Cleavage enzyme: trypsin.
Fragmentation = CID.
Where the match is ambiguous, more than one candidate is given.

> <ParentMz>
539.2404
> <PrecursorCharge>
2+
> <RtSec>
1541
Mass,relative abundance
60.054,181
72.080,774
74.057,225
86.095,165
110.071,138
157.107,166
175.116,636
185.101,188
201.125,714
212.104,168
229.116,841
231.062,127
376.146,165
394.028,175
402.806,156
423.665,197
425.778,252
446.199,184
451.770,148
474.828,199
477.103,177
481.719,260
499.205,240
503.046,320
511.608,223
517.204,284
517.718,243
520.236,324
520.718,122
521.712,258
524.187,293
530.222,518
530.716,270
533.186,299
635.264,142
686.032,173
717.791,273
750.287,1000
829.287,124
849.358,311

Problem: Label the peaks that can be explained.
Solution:
imm V	72.080
imm L/I	86.095
y1-H2O	157.107
y1	175.116
a2	201.125
b2	229.116
int DD	231.062
y8²⁺	481.719
y4	520.236
precursor-NH3²⁺	530.716
y5	635.264
y6	750.287
y7	849.358

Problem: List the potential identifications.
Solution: DLVDDETDR
Confidence: 99%

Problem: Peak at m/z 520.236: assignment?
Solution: The ion at m/z 520.236 is y4, corresponding to the last 4 residues (ETDR), charge 1+.

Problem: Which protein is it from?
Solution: Glutamate--tRNA ligase (gltX, I3R853), residues 413 to 421.

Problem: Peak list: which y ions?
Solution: y1, y4, y5, y6, y7 and y8.

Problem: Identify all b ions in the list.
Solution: b2.